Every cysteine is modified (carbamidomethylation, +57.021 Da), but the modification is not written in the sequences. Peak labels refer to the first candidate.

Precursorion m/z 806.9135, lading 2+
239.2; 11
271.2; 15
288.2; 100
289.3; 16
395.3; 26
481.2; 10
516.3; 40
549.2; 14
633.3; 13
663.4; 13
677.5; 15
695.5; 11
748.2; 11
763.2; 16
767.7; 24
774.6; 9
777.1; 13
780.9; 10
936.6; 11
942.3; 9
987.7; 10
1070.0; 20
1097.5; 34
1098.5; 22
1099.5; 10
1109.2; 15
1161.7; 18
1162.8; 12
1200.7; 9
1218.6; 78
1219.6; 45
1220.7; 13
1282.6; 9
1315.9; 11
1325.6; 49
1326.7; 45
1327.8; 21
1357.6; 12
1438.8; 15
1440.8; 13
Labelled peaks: 239.2 (b2); 271.2 (y2-17); 288.2 (y2); 395.3 (b3); 516.3 (y4); 549.2 (b5); 663.4 (b12^2); 677.5 (b6); 936.6 (y8); 1097.5 (b10); 1098.5 (b10 13C); 1161.7 (y10); 1162.8 (y10 13C); 1200.7 (y11-18); 1218.6 (y11); 1219.6 (y11 13C); 1325.6 (b12); 1326.7 (b12 13C); 1357.6 (y12-17); 1438.8 (b13)
Call: THRGPQFGSEVELR
Assignment confidence: very high, 99%
Other candidates: none close
Modifications: none; Molecular formula: C69H109N23O22; Mass error: +0.4 ppm; Intensity explained: 69%

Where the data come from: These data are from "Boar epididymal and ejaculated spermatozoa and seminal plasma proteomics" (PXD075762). The sample comes from Sus scrofa domesticus. The sample: strain: Pietrain; material: epididymal spermatozoa; health: mature fertile; fraction: gel band 15; extract: SDS extraction, SDS-PAGE in-gel tryptic digest. The proteins were cleaved with trypsin. The instrument in this experiment was LTQ Orbitrap Velos; ions were fragmented by CID. The fragment scans are low resolution (about ±0.5 m/z).